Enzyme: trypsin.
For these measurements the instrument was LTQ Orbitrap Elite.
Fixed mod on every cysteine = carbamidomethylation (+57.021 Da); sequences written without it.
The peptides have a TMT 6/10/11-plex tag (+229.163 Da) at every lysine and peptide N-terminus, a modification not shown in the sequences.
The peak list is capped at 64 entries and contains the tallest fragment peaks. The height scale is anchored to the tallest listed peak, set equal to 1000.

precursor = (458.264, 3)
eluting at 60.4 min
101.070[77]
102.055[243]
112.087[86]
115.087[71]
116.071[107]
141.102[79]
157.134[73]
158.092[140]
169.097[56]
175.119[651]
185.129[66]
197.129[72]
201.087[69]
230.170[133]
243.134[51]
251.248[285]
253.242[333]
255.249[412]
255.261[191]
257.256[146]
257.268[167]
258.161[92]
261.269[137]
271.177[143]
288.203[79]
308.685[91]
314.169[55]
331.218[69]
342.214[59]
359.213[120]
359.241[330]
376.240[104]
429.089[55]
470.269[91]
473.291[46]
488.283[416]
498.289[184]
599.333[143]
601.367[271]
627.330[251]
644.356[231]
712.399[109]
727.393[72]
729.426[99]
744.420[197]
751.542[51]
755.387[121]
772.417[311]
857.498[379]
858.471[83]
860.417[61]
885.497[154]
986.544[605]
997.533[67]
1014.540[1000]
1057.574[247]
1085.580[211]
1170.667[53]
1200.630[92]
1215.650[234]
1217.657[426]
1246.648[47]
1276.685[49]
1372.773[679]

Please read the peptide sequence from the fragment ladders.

Precursor at m/z 458.264 and 3+, hence neutral mass 1371.770 Da.

Here is the y series, read from the C-terminus and starting from water plus a proton (19.018):
y1 175.119: +156.101 = R
y2 288.203: +113.084 = L/I
y3 359.241: +71.038 = A
y4 488.283: +129.042 = E
y5 601.367: +113.084 = L/I
y6 729.426: +128.059 = Q
y7 858.471: +129.045 = E
Step from the final y ion to the whole peptide (MH+): 514.31 = a mass that would fit E + R, or V + W, after taking off the terminal +229.16

b-ion series, N-terminus onward, starting at 1.007 (a proton):
b1 359.213: +358.206 = E with the terminal +229.16
b3 644.356: +285.143 = a mass that would fit E + R, or V + W
b4 772.417: +128.061 = Q
b5 885.497: +113.080 = L/I
b6 1014.540: +129.043 = E
b7 1085.580: +71.040 = A
MH+ minus water minus the last b ion: 269.19 = a mass that would fit L/I + R

Given the precursor mass, the b ion at 359.213 and the y ion at 858.471 break bonds that are 156.10 apart: R

Match = EREQLEALR, mass (calc.) = 1371.767 Da. Note that the steps do not separate L from I.

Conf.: firm
Assigned peaks: [(1014.540, "b6"), (1372.773, "precursor"), (175.119, "y1"), (986.544, "a6"), (488.283, "y4"), (857.498, "a5"), (359.241, "y3"), (772.417, "b4"), (601.367, "y5"), (627.330, "b3-NH3"), (102.055, "immonium E"), (644.356, "b3"), (1085.580, "b7"), (744.420, "a4"), (498.289, "b2-NH3"), (885.497, "b5"), (271.177, "y2-NH3"), (158.092, "y1-NH3"), (230.170, "cleaved tag"), (755.387, "b4-NH3"), (359.213, "b1"), (712.399, "y6-NH3"), (729.426, "y6"), (258.161, "b2²⁺"), (470.269, "y4-H2O"), (112.087, "immonium R-NH3"), (858.471, "y7"), (288.203, "y2"), (101.070, "immonium Q"), (157.134, "internal-AL-CO"), (201.087, "internal-EA"), (331.218, "a1"), (185.129, "internal-AL"), (342.214, "y3-NH3"), (314.169, "b3-NH3²⁺"), (243.134, "internal-LE")]